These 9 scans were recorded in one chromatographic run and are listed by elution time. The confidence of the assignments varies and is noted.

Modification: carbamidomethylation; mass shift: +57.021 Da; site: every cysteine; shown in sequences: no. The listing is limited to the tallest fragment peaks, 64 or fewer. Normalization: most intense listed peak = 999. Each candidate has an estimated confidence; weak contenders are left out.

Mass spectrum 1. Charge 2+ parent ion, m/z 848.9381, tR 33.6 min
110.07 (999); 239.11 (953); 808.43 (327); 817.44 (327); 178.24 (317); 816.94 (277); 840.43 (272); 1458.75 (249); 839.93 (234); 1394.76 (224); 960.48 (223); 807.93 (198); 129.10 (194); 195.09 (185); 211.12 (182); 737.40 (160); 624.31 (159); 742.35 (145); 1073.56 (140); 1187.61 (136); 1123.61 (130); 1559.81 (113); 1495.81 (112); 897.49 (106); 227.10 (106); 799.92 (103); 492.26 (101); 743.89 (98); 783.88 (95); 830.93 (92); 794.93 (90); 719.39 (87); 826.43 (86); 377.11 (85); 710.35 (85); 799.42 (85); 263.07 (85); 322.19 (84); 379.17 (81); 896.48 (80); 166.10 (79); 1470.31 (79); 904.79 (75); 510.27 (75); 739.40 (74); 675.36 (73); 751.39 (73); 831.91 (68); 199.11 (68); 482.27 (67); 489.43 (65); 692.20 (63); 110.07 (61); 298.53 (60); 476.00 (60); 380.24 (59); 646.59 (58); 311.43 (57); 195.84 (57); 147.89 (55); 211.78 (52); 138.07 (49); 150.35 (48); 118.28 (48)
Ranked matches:
* HTGTLNIKDVN(-nh3)M(ox)NIK: less likely
* HTGTLNIKDVNM(ox)N(-nh3)IK: less likely
Fragment ions, taking the likeliest candidate: 110.07 = H immonium, 129.10 = y1-H2O, 211.12 = a2, 239.11 = b2, 379.17 = b4-H2O, 482.27 = a5, 492.26 = b5-H2O, 510.27 = b5, 624.31 = b6, 737.40 = b7, 816.94 = precursor-CH4SO++, 817.44 = precursor-CH4SO++ 13C, 839.93 = precursor-H2O++, 840.43 = precursor-H2O++ 13C, 896.48 = y8-CH4SO, 960.48 = y8, 1073.56 = y9, 1123.61 = y10-CH4SO, 1187.61 = y10, 1394.76 = y13-CH4SO, 1458.75 = y13, 1495.81 = y14-CH4SO, 1559.81 = y14

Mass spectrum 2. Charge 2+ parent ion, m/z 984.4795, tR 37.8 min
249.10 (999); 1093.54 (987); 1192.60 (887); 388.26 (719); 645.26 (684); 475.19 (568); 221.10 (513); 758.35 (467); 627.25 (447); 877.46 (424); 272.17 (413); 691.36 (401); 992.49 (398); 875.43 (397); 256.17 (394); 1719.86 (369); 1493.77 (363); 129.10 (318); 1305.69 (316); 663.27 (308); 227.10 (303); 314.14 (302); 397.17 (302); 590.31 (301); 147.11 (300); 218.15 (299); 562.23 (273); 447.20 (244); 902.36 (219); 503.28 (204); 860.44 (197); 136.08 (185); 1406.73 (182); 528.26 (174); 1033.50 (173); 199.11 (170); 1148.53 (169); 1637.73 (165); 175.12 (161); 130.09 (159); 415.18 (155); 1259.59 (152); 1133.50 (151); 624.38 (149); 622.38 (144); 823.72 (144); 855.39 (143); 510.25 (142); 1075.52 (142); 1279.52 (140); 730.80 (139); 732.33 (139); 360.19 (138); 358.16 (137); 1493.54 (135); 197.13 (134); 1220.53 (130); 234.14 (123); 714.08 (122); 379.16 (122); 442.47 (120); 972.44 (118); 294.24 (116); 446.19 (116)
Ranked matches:
* (pyro)-EHPESTIVTDSVTSDGLAK: more likely than not
Fragment ions: 129.10 = y1-H2O, 130.09 = y1-NH3, 147.11 = y1, 199.11 = PE-CO internal, 218.15 = y2, 221.10 = a2, 227.10 = PE internal, 249.10 = b2, 314.14 = PES internal, 388.26 = y4, 415.18 = PEST internal, 447.20 = a4, 475.19 = b4, 503.28 = y5, 528.26 = PESTI internal, 562.23 = b5, 590.31 = y6, 645.26 = b6-H2O, 663.27 = b6, 691.36 = y7, 758.35 = b7-H2O, 860.44 = y17++, 875.43 = b8, 877.46 = y9, 992.49 = y10, 1075.52 = y11-H2O, 1093.54 = y11, 1192.60 = y12, 1259.59 = b12-H2O, 1305.69 = y13, 1406.73 = y14, 1493.77 = y15, 1637.73 = b16, 1719.86 = y17

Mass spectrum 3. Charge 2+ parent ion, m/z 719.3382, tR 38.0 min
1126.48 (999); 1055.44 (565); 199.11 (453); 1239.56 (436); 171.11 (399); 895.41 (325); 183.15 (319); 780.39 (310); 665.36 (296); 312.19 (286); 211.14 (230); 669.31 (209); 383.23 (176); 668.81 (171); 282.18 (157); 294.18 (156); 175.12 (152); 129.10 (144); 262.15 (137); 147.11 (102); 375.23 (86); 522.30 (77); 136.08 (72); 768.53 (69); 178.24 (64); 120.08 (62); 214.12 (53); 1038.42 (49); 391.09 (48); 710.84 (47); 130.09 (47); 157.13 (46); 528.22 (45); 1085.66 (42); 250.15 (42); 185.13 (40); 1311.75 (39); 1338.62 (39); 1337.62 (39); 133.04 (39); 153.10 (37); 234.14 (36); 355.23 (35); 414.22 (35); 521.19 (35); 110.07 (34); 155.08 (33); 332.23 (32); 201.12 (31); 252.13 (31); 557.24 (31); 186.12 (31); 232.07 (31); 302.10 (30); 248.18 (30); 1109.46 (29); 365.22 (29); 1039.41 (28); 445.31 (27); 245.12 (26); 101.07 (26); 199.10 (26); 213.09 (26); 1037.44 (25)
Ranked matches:
* TPLACDDE(me)FISR: highly likely
Mods: methylation on E8; Monoisotopic mass: 1436.6606 Da
Fragment ions: 120.08 = F immonium, 133.04 = C(cam) immonium, 157.13 = LA-CO internal, 171.11 = a2, 175.12 = y1, 183.15 = PL-CO internal, 185.13 = LA internal, 199.11 = b2, 201.12 = IS internal, 211.14 = PL internal, 232.07 = AC internal, 245.12 = y2-NH3, 262.15 = y2, 282.18 = PLA internal, 294.18 = b3-H2O, 312.19 = b3, 355.23 = a4, 365.22 = b4-H2O, 375.23 = y3, 383.23 = b4, 391.09 = CDD internal, 521.19 = DDE(me)F internal, 522.30 = y4, 528.22 = y8++, 557.24 = PLACD internal, 665.36 = y5, 668.81 = y11++, 669.31 = y11++ 13C, 780.39 = y6, 895.41 = y7, 1037.44 = y8-H2O, 1038.42 = y8-NH3, 1055.44 = y8, 1109.46 = y9-NH3, 1126.48 = y9, 1239.56 = y10

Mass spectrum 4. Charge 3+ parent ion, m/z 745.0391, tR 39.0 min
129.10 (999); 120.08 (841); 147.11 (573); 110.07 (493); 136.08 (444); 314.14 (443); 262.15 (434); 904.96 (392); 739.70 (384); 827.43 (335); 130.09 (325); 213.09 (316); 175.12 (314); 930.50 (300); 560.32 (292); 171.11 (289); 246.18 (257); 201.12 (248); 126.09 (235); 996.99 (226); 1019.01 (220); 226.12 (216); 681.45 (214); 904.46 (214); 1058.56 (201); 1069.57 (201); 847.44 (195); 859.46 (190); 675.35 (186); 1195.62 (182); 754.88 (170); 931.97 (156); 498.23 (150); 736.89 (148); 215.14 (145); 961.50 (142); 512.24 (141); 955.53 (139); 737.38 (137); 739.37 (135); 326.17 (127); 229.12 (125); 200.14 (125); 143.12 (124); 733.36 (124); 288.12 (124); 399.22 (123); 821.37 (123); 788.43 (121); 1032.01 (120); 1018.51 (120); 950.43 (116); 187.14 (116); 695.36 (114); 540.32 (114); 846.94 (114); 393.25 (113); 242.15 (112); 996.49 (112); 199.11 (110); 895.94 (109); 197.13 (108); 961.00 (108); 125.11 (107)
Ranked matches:
* (ac)-KAEGTYEETLNKSEAFFVK: highly likely
Mods: acetylation on the N-terminus; Monoisotopic mass: 2232.0950 Da
Fragment ions: 120.08 = F immonium, 129.10 = y1-H2O, 130.09 = y1-NH3, 136.08 = Y immonium, 143.12 = a1, 147.11 = y1, 171.11 = b1, 197.13 = y3++, 242.15 = b2, 246.18 = y2, 262.15 = y4-NH3++, 288.12 = EGT internal, 393.25 = y3, 512.24 = b5-NH3, 540.32 = y4, 821.37 = b7, 827.43 = y7, 931.97 = y16++, 955.53 = y8, 996.49 = y17++, 1032.01 = y18++, 1069.57 = y9

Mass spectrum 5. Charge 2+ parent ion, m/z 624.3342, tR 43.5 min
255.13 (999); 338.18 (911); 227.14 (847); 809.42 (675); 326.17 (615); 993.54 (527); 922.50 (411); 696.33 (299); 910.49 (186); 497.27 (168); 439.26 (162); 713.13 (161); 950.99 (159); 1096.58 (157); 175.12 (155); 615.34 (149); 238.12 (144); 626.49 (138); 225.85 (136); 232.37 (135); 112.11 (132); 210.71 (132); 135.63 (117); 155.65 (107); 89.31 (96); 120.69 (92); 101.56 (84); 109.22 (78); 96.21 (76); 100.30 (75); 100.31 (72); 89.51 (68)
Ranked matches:
* (+26)-DLALLDKDYR: more likely than not
Fragment ions: 175.12 = y1, 227.14 = a2, 255.13 = b2, 326.17 = b3, 338.18 = y2, 439.26 = b4, 497.27 = y8++, 696.33 = y5, 809.42 = y6, 910.49 = b8, 922.50 = y7, 993.54 = y8

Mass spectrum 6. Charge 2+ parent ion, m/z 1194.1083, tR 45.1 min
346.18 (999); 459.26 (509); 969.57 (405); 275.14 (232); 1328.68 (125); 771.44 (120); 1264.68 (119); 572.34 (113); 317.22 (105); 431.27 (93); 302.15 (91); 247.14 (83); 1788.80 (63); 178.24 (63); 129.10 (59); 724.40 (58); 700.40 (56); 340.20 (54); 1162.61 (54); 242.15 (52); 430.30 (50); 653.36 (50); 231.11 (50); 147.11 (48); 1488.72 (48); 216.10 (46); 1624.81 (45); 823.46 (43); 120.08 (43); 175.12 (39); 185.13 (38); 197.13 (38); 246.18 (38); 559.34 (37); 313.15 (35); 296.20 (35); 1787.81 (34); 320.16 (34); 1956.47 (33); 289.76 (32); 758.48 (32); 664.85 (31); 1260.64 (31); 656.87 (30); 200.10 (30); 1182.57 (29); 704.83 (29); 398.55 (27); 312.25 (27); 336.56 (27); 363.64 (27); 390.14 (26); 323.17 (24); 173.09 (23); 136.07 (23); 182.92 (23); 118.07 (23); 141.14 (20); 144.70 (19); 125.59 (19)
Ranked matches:
* (+26)-TFAIIQAQCPM(ox)DPNKAEIAVK: highly likely
Mods: an acetaldehyde adduct on the N-terminus and oxidation on M11; Monoisotopic mass: 2386.2025 Da
Fragment ions: 120.08 = F immonium, 129.10 = y1-H2O, 147.11 = y1, 185.13 = AI internal, 200.10 = QA internal, 242.15 = IQ internal, 246.18 = y2, 247.14 = a2, 275.14 = b2, 317.22 = y3, 340.20 = PNK internal, 346.18 = b3, 430.30 = y4, 431.27 = a4, 459.26 = b4, 559.34 = y5, 572.34 = b5, 653.36 = PNKAEI internal, 664.85 = y12++, 700.40 = b6, 758.48 = y7, 771.44 = b7, 969.57 = y9, 1264.68 = y12-CH4SO, 1328.68 = y12, 1488.72 = y13

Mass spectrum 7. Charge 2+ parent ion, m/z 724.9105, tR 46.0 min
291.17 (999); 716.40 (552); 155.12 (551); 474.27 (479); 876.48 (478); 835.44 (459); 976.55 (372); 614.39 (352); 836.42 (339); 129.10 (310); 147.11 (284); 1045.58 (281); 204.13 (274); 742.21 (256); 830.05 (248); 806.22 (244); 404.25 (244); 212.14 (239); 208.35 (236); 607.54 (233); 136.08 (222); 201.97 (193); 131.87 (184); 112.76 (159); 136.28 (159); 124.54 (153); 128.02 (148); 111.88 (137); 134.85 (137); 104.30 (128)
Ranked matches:
* (+26)-KGYVVDFPLISGK: highly likely
Mods: an acetaldehyde adduct on the N-terminus; Monoisotopic mass: 1447.8075 Da
Fragment ions: 129.10 = y1-H2O, 136.08 = Y immonium, 147.11 = y1, 155.12 = b1, 204.13 = y2, 212.14 = b2, 291.17 = y3, 404.25 = y4, 474.27 = b4, 614.39 = y6, 716.40 = precursor-NH3++, 835.44 = b7, 876.48 = y8, 1045.58 = b9

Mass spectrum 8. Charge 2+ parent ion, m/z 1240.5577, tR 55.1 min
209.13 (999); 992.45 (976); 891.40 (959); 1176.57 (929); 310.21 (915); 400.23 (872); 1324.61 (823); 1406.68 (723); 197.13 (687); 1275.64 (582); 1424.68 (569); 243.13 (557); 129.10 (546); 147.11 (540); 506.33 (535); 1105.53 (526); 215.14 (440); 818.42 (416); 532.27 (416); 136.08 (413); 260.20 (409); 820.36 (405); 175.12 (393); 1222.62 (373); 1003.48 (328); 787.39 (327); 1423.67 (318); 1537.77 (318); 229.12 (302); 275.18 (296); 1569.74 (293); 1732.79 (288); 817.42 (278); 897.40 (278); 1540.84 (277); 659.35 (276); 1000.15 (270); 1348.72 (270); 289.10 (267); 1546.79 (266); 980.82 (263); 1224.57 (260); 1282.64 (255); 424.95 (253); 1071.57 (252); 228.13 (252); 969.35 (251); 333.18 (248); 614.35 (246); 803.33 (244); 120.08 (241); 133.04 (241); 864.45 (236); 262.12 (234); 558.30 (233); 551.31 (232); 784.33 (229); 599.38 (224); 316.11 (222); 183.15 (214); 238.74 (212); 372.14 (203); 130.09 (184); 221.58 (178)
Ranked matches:
* GCSVDDIYYMVAITACQAQDAK selected as M+1: almost certain
Mods: only the fixed ones; Monoisotopic mass: 2478.0865 Da
Fragment ions: 129.10 = y1-H2O, 130.09 = y1-NH3, 133.04 = C(cam) immonium, 136.08 = Y immonium, 147.11 = y1, 333.18 = y3, 532.27 = y5, 803.33 = y7-NH3, 820.36 = y7, 891.40 = y8, 992.45 = y9, 1105.53 = y10, 1176.57 = y11, 1275.64 = y12, 1406.68 = y13, 1569.74 = y14, 1732.79 = y15

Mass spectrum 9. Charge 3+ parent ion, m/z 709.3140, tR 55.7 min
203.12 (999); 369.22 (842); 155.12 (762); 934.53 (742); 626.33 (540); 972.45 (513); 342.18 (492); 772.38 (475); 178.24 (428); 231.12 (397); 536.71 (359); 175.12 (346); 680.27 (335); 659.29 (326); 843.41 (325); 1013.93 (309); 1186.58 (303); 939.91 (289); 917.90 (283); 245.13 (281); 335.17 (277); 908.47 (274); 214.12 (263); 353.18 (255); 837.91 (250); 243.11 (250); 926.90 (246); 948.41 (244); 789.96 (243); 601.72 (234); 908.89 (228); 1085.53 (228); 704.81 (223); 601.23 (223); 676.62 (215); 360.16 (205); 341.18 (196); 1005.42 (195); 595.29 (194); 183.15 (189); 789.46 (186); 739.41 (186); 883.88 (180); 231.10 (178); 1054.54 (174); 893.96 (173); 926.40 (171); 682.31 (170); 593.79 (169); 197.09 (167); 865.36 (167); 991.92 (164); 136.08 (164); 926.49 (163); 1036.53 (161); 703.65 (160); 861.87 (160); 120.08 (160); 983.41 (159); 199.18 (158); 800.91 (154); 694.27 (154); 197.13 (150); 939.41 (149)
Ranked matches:
* VMELMDTVDEWIQEPPR, carrying a calcium ion in place of two protons (+37.947 Da) at an undetermined site: highly likely
Fragment ions: 175.12 = y1, 203.12 = a2, 231.12 = b2, 360.16 = b3, 369.22 = y3, 626.33 = y5, 739.41 = y6, 883.88 = y14++, 908.47 = y7-NH3, 939.41 = y15-H2O++, 939.91 = y15-NH3++, 948.41 = y15++, 1005.42 = y16-NH3++, 1013.93 = y16++, 1036.53 = y8-H2O, 1054.54 = y8

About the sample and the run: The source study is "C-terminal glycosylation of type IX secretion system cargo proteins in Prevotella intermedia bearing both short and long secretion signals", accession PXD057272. The sample analysed here came from Prevotella intermedia ATCC 25611 = DSM 20706. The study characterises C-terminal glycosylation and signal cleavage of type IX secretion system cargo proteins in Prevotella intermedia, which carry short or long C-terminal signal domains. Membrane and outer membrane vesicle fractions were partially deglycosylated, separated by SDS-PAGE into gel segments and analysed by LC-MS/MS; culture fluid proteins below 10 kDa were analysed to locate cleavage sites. The sample: strain: ATCC 25611; medium: brain-heart infusion and tryptic soy broth with hemin, vitamin K and cysteine; time: 24 h growth. Digestion protease: trypsin. MS used: Orbitrap Fusion Lumos.